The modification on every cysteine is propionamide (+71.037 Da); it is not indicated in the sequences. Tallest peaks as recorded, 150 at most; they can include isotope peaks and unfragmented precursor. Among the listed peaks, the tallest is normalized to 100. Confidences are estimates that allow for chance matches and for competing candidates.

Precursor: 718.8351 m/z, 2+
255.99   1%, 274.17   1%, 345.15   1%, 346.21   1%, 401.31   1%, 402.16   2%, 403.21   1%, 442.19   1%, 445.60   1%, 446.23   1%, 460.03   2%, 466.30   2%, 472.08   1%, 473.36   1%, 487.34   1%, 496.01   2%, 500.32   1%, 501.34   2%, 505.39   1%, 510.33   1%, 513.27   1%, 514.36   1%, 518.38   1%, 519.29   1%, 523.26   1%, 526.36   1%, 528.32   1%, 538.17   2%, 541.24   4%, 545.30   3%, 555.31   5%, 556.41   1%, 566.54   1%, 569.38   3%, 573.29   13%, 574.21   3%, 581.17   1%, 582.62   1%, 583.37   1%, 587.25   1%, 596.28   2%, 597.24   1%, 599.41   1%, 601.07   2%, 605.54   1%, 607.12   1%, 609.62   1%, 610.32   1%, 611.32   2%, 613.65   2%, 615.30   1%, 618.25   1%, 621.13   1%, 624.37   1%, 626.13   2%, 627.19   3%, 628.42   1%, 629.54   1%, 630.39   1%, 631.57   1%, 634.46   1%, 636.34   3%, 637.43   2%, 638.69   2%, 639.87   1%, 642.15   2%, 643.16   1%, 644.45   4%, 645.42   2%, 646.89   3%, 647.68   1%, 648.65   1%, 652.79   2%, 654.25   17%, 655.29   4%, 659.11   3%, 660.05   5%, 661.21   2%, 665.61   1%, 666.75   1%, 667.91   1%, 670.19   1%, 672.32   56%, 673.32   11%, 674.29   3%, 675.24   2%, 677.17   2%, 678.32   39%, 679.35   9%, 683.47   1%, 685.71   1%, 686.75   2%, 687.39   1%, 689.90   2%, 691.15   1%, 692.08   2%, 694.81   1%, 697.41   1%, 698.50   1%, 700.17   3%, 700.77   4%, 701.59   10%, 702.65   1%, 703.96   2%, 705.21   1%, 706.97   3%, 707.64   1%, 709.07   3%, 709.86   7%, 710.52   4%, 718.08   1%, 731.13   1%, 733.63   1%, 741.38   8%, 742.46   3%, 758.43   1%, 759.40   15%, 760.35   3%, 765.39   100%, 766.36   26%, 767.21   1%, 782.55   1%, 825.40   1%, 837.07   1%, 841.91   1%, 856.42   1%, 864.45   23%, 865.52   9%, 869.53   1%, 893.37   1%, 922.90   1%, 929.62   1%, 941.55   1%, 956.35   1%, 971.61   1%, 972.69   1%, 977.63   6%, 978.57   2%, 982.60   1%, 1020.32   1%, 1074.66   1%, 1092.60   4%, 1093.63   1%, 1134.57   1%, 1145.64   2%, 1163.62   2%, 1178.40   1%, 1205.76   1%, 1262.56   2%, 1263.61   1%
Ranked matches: {"GSEADLVSPDYQR": "confident, 99%"}
Mods: none
Elemental formula: C60H93N17O24
Monoisotopic mass: 1435.6579 Da
Precursor mass error: -1.6 ppm
Explained intensity: 69%
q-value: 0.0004
Observed mass: 1435.656 Da
Stretches of unproven order: G1-S2, P9-D10, Y11-R13
Peak identities:
ion	m/z
y3+	466.30
y5+	678.32
y6+	765.39
y7+	864.45
y8+	977.63
y9+	1092.60
y10+	1163.62
y11++	646.89
b6+	573.29
b7+	672.32
b8+	759.40
b6-H2O+	555.31
b7-H2O+	654.25
b8-H2O+	741.38
a6+	545.30
a7+	644.45
p-H2O++	709.86
b6-H2O+ iso1	556.41
b6+ iso1	574.21
b7-H2O+ iso1	655.29
b7+ iso1	673.32
y5+ iso1	679.35
b8-H2O+ iso1	742.46
b8+ iso1	760.35
y6+ iso1	766.36
y7+ iso1	865.52
y8+ iso1	978.57
y9+ iso1	1093.63

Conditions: Experimental condition: run type: fraction series; organism: Methanosaeta and Candidatus Velamenicoccus archaeovorus (enrichment culture); material: cells; medium: methanogenic medium with limonene as carbon source; fraction: gel slice 01. The peptides result from digestion with trypsin. For these measurements the instrument was LTQ Orbitrap Velos and fragmentation was done by CID. The fragment scans are low resolution (about ±0.5 m/z).